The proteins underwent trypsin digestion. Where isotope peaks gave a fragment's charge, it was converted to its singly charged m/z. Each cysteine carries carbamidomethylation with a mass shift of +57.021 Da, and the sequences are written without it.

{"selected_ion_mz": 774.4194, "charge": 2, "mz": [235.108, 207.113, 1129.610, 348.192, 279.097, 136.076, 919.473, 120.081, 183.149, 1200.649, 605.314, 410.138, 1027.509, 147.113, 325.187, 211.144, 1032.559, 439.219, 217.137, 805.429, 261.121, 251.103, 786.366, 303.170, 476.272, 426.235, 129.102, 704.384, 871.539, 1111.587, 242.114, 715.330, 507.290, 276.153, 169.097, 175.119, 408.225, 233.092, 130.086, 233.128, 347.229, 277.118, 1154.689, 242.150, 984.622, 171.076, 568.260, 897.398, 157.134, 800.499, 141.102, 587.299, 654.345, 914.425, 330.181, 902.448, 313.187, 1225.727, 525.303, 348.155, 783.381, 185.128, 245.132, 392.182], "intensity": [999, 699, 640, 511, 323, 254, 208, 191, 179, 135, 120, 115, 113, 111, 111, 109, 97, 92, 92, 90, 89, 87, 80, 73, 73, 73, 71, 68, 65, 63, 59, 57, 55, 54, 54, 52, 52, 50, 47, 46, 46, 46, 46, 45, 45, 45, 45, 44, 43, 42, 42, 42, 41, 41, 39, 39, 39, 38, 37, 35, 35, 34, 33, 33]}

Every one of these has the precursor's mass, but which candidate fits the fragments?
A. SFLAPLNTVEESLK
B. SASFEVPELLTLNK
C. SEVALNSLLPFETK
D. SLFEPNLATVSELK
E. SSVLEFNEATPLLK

(A)

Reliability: confident, 99%
Fragment assignments: imm(F) = 120.081; y1-H2O = 129.102; y1-NH3 = 130.086; int(AP-CO) = 141.102; y1 = 147.113; int(LA-CO) = 157.134; int(AP) = 169.097; int(PL-CO) = 183.149; int(LA) = 185.128; a2 = 207.113; int(PL) = 211.144; b2 = 235.108; int(PLN) = 325.187; b3-H2O = 330.181; y3 = 347.229; b3 = 348.192; int(PLNT) = 426.235; y4 = 476.272; int(PLNTV) = 525.303; y5-H2O = 587.299; y5 = 605.314; int(PLNTVE) = 654.345; y6 = 704.384; y7 = 805.429; y8-NH3 = 902.448; y8 = 919.473; y9 = 1032.559; y10 = 1129.610; y11 = 1200.649